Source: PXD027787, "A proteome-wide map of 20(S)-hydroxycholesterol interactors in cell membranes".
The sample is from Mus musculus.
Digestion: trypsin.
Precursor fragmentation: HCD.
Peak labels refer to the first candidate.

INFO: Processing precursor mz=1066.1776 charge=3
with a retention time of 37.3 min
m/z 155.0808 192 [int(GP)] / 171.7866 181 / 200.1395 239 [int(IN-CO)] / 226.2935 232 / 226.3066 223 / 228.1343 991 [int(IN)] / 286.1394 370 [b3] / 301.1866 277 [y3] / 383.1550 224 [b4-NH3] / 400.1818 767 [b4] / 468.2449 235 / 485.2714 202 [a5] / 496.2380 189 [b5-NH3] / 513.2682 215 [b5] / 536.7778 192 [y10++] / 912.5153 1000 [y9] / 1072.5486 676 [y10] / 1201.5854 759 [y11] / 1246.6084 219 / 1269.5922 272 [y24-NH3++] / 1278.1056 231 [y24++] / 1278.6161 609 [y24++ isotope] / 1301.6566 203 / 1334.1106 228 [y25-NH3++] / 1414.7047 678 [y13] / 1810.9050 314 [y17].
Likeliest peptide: GDINIEGPSM[Oxidation]NIEGPELNVEC[Carbamidomethyl]PEGSLKGPK
Conf.: 90%
Elemental formula: C134H218N36O50S2; Calculated monoisotopic mass: 3195.5064 Da; Error: +1.4 ppm; Cleavages seen: 10 of 29; Measured neutral mass: 3195.511 Da